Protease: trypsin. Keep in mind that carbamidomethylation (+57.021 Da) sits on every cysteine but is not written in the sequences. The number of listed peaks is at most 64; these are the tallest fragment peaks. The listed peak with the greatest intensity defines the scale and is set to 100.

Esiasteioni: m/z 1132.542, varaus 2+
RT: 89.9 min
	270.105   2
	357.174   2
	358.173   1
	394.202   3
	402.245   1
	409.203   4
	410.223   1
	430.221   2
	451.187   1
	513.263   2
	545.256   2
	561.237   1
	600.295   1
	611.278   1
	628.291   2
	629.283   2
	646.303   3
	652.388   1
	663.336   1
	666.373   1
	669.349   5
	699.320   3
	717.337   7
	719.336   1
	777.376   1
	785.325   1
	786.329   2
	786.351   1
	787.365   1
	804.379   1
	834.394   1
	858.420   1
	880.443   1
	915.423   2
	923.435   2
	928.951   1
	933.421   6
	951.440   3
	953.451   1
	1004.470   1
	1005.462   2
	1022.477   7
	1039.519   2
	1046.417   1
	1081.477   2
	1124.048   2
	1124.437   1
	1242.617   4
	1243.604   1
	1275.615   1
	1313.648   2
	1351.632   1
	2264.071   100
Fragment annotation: y3 (409.203); y5 (669.349); y10 (1242.617); y11 (1313.648); y17^2+ (953.451); b5 (430.221); b6 (545.256); b7 (646.303); b8 (717.337); b9 (804.379); b10 (951.440); b11 (1022.477); b7-H2O (628.291); b8-H2O (699.320); b9-H2O (786.351); b10-H2O (933.421); b11-H2O (1004.470); p-NH3^2+ (1124.048); p (2264.071); int(GIAD) (357.174)
Sequence: STGIADTASFAPEAEFFIFDK (prob. 99%)
Molecular formula: C105H150N22O34; Calculated mass: 2263.0685 Da; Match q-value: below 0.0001